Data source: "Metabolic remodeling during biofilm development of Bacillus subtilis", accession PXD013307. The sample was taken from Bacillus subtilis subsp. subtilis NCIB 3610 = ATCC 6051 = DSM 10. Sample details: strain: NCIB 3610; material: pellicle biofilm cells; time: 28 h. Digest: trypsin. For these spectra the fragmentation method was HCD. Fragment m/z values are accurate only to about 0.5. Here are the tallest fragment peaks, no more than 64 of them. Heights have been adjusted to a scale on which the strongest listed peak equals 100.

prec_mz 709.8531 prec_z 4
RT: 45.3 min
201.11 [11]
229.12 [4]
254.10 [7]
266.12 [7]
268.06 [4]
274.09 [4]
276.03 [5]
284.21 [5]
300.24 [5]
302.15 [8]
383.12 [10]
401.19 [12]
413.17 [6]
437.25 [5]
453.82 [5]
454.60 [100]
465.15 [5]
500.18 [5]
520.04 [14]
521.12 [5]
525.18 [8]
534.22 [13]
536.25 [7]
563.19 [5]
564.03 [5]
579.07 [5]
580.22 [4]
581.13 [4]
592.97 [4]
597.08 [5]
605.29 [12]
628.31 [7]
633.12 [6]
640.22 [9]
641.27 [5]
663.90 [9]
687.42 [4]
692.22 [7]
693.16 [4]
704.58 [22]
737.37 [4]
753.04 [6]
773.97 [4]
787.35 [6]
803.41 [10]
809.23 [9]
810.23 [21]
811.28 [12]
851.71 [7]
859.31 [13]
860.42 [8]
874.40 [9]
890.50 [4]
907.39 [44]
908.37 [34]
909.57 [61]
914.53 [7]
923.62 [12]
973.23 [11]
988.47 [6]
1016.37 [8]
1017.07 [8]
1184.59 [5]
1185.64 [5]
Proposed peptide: VTAEVSPHHLLLC[Carbamidomethyl]DEDIPGLDTNYK
Certainty: high
Alternatives: n/a
Molecular formula: C124H194N32O42S
Share of listed intensity explained: 40%
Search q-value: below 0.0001
Measured neutral mass: 2835.383 Da
Stretches of unproven order: V1-T2, A3-E4, S6-L10, L12-I17, G19-L20, T22-K25
Ions assigned:
mz,ion
454.60,y8^2+
907.39,y8
810.23,y7
401.19,b4
811.28,y7 M+1
201.11,b2
803.41,b8-H2O
383.12,b4-H2O
874.40,y15-H2O^2+
640.22,y5
525.18,y4
254.10,b3-H2O
536.25,b10^2+
500.18,b5
1184.59,b11
641.27,y5 M+1